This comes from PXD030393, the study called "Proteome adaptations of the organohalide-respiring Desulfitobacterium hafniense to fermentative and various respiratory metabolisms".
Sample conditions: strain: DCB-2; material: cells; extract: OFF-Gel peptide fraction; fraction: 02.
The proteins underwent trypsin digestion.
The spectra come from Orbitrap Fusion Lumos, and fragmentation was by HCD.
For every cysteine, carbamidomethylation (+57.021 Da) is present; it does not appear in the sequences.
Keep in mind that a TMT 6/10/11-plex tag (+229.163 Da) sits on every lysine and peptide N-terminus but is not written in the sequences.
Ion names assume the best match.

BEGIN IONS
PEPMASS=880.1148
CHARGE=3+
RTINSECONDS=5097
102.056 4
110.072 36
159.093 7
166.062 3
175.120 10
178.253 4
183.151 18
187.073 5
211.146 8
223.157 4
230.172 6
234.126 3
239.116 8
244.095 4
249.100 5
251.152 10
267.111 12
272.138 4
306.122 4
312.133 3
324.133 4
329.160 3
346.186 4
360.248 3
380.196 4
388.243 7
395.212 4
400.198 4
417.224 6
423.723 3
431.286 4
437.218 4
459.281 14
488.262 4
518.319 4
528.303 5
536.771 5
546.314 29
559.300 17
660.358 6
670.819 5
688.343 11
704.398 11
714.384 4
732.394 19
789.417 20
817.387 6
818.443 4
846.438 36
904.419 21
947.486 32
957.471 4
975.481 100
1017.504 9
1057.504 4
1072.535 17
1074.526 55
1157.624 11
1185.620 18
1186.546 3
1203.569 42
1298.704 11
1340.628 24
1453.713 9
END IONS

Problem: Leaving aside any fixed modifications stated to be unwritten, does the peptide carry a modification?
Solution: Modifications to report: none.

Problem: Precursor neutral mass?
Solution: Applying (m/z − 1.00728) × 3 yields 2637.323 Da.

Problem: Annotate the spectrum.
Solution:
  175.120 y1 +R
  346.186 y3 +GN
  417.224 y4 +A
  488.262 y5 +A
  559.300 y6 +A
  688.343 y7 +E
  817.387 y8 +E
  904.419 y9 +S
  1017.504 y10 +L
  1074.526 y11 +G
  1203.569 y12 +E
  1340.628 y13 +H
  670.819 y13++
  1453.713 y14 +L
  388.243 b2 +GT
  459.281 b3 +A
  546.314 b4 +S
  732.394 b5 +W
  789.417 b6 +G
  846.438 b7 +G
  975.481 b8 +E
  1072.535 b9 +P
  1185.620 b10 +I
  1298.704 b11 +L
  272.138 y2-NH3
  329.160 y3-NH3
  400.198 y4-NH3
  1057.504 y11-NH3
  1186.546 y12-NH3
  528.303 b4-H2O
  714.384 b5-H2O
  957.471 b8-H2O
  360.248 a2
  431.286 a3
  518.319 a4
  704.398 a5
  818.443 a7
  947.486 a8
  1157.624 a10
  183.151 internal PI-CO
  187.073 internal GE
  211.146 internal PI
  223.157 internal LH-CO
  239.116 internal HE-CO
  244.095 internal GGE
  249.100 internal HE-H2O
  251.152 internal LH
  267.111 internal HE
  306.122 internal HEG-H2O
  324.133 internal HEG
  380.196 internal LHE
  437.218 internal LHEG
  102.056 E immonium
  110.072 H immonium
  159.093 W immonium
  230.172 tag ion

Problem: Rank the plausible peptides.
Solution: GTASWGGEPILHEGLSEEAAAGNR - high